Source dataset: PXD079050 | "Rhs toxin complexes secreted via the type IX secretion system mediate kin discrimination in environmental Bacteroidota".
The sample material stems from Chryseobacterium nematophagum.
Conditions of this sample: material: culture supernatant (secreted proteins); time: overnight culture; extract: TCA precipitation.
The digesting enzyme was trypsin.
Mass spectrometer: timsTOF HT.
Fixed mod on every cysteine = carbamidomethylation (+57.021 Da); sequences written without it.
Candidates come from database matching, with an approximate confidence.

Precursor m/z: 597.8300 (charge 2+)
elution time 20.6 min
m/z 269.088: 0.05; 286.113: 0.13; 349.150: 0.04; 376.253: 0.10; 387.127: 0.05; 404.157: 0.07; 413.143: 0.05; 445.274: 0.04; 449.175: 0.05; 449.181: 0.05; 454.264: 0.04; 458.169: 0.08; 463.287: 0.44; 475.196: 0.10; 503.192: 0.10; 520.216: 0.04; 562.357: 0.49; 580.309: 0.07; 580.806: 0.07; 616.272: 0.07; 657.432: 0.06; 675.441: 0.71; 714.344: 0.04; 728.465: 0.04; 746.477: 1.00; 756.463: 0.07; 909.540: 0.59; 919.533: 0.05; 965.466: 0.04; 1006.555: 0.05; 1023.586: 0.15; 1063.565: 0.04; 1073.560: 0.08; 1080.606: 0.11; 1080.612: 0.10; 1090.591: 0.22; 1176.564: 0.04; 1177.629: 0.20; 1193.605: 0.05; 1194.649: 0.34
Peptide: NGNYALVSTKK (0.99)
Modified residues: none
Elemental formula: C52H87N15O17
Theoretical neutral mass: 1193.6404 Da
Precursor mass error: +4.2 ppm
Matched intensity: 75%
Backbone bonds with an ion: 8 of 10
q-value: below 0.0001
Source protein: Uncharacterized protein (D1632_12990, A0A3M7L968)
Position in protein: 104-114
Organism: Chryseobacterium nematophagum
Precursor neutral mass: 1193.645 Da
Order not shown by the fragments: T9-K11
Identified fragments:
m/z 269.088: 0.05 b3-NH3; 286.113: 0.13 b3; 349.150: 0.04 internal NYA; 376.253: 0.10 y3; 387.127: 0.05 ?; 404.157: 0.07 ?; 413.143: 0.05 ?; 445.274: 0.04 y4-H2O; 449.175: 0.05 b4; 449.181: 0.05 ?; 454.264: 0.04 ?; 458.169: 0.08 ?; 463.287: 0.44 y4; 475.196: 0.10 ?; 503.192: 0.10 b5-NH3; 520.216: 0.04 b5; 562.357: 0.49 y5; 580.309: 0.07 ?; 580.806: 0.07 ?; 616.272: 0.07 b6-NH3; 657.432: 0.06 y6-H2O; 675.441: 0.71 y6; 714.344: 0.04 ?; 728.465: 0.04 y7-H2O; 746.477: 1.00 y7; 756.463: 0.07 ?; 909.540: 0.59 y8; 919.533: 0.05 ?; 965.466: 0.04 ?; 1006.555: 0.05 y9-NH3; 1023.586: 0.15 y9; 1063.565: 0.04 ?; 1073.560: 0.08 ?; 1080.606: 0.11 y10; 1080.612: 0.10 ?; 1090.591: 0.22 ?; 1176.564: 0.04 ?; 1177.629: 0.20 ?; 1193.605: 0.05 ?; 1194.649: 0.34 precursor